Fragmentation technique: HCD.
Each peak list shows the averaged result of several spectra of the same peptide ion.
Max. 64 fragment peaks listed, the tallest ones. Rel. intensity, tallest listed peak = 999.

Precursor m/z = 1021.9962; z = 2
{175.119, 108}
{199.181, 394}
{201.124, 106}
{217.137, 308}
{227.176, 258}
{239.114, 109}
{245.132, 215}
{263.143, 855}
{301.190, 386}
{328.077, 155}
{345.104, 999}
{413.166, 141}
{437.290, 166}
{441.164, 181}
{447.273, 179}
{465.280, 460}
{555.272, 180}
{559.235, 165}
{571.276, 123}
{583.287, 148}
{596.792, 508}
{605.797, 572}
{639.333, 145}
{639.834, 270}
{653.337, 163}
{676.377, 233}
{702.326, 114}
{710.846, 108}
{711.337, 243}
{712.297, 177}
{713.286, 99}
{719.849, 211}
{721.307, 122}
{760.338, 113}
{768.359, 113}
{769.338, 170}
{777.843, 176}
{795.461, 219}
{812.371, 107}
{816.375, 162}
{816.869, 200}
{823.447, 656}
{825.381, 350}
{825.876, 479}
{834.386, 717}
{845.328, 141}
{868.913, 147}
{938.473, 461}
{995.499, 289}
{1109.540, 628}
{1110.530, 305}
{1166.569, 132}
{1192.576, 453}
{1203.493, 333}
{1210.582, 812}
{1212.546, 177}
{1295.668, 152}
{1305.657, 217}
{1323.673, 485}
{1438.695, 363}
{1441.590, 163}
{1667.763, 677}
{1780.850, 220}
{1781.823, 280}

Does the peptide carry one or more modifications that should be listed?
Yes. On the peptide: deamidation on N8.

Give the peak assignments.
263.14 y_2 +ML, 227.18 b_2 +II, 465.28 b_4 +TH, 676.38 b_6 +PN, 823.45 b_7 +F, 938.47 b_8 +N[+0.9840], 995.50 b_9 +G, 1109.54 b_10 +N, 555.27 b_10++, 1210.58 b_11 +T, 605.80 b_11++, 1323.67 b_12 +L, 1438.70 b_13 +D, 719.85 b_13++, 1667.76 b_15 +ND, 834.39 b_15++, 1780.85 b_16 +I, 245.13 y_2-H2O, 816.38 y_7-NH3, 447.27 b_4-H2O, 1192.58 b_11-H2O, 596.79 b_11-H2O++, 1305.66 b_12-H2O, 653.34 b_12-H2O++, 710.85 b_13-H2O++, 711.34 b_13-NH3++, 768.36 b_14-NH3++, 825.38 b_15-H2O++, 825.88 b_15-NH3++, 199.18 a_2, 437.29 a_4, 795.46 a_7, 1295.67 a_12, 239.11 int TH, 345.10 int DND, 1110.53 b_10 M+1

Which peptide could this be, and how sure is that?
IITHPNFN[+0.9840]GNTLDNDIML
Estimated confidence: 99%

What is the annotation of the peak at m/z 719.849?
Ion: b_13++. m/z: 719.849. Corresponds to the first 13 residues (IITHPNFNGNTLD), charge 2+.

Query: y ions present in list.
y2.

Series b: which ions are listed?
b2, b4, b6, b7, b8, b9, b10, b11, b12, b13, b15 and b16.